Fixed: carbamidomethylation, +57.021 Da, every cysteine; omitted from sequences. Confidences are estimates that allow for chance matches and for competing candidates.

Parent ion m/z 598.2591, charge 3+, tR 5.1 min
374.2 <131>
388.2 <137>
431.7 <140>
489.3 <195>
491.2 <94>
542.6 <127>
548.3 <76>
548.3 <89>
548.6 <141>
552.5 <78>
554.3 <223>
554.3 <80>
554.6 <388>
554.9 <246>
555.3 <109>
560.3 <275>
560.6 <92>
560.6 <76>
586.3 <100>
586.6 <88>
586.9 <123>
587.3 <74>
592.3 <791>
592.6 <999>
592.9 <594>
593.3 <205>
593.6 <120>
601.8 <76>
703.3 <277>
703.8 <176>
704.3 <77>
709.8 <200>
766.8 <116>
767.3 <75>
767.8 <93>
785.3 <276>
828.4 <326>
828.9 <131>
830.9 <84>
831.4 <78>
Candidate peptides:
1. HSYPSEDDDKKDDKN - 99%
PTMs: none
Theoretical neutral mass: 1791.7548 Da
Error: +0.4 ppm
Explained intensity: 37%
Bond coverage: 8 of 14
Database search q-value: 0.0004
Organism: Homo sapiens
Explained peaks:
374.2 <131> [y6++]
388.2 <137> [b3]
431.7 <140> [y7++]
489.3 <195> [y8++]
491.2 <94> [y4]
542.6 <127> [n/a]
548.3 <76> [n/a]
548.3 <89> [n/a]
548.6 <141> [n/a]
552.5 <78> [n/a]
554.3 <223> [n/a]
554.3 <80> [n/a]
554.6 <388> [b14+++]
554.9 <246> [n/a]
555.3 <109> [n/a]
560.3 <275> [n/a]
560.6 <92> [n/a]
560.6 <76> [n/a]
586.3 <100> [n/a]
586.6 <88> [n/a]
586.9 <123> [n/a]
587.3 <74> [n/a]
592.3 <791> [n/a]
592.6 <999> [precursor-H2O+++]
592.9 <594> [n/a]
593.3 <205> [n/a]
593.6 <120> [n/a]
601.8 <76> [n/a]
703.3 <277> [y12++]
703.8 <176> [n/a]
704.3 <77> [n/a]
709.8 <200> [n/a]
766.8 <116> [b13++]
767.3 <75> [n/a]
767.8 <93> [n/a]
785.3 <276> [n/a]
828.4 <326> [y14++]
828.9 <131> [n/a]
830.9 <84> [b14++]
831.4 <78> [n/a]

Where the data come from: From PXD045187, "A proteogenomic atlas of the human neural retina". Derived from Homo sapiens. Experimental condition: material: neural retina; clinical group: healthy (no visual impairment). The sample was digested using chymotrypsin. Which instrument? timsTOF Pro 2. Fragments were measured at unit resolution, so match them within 0.5 m/z.